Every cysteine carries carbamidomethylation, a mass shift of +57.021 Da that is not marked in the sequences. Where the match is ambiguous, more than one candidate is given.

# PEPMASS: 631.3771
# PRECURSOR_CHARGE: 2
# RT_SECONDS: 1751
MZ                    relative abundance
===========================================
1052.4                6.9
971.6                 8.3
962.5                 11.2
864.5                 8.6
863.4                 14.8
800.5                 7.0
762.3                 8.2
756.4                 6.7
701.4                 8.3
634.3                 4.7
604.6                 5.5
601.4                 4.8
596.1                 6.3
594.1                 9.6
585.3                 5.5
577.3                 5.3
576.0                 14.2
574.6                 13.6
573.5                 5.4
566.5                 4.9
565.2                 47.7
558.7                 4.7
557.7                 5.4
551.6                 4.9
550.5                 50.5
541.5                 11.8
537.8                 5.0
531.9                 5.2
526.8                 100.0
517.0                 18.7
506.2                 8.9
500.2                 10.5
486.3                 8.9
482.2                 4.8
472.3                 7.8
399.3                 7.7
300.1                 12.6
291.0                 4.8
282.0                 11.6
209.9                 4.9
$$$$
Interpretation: [+42.0106]-ASVVTKKSKKSG 99%
Modifications: acetylation on the N-terminus
Molecular formula: C54H100N16O18
Calculated mass: 1260.7402 Da
Mass error: -0.4 ppm
Bonds covered: 8 of 11
Residues whose order the peaks leave open: A1-V3, S8-K9
Explained peaks: {"282.0": "b3-H2O", "291.0": "y3", "300.1": "b3", "399.3": "b4", "472.3": "a5", "482.2": "b5-H2O", "486.3": "b9++", "500.2": "b5", "506.2": "y5", "550.5": "b10++", "594.1": "b11++", "634.3": "y6", "756.4": "b7", "762.3": "y7", "863.4": "y8", "864.5": "y8 M+1", "962.5": "y9", "971.6": "b9"}

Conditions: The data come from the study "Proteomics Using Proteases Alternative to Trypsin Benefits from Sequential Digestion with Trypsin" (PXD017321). Sample origin: Schizosaccharomyces pombe OY26. Sample details: strain: oy26; material: whole cell lysate; extract: in-gel digest with AspN. Protease used: Asp-N. Run on LTQ Orbitrap Elite, fragmented with CID. MS2 resolution: low (0.5 m/z tolerance).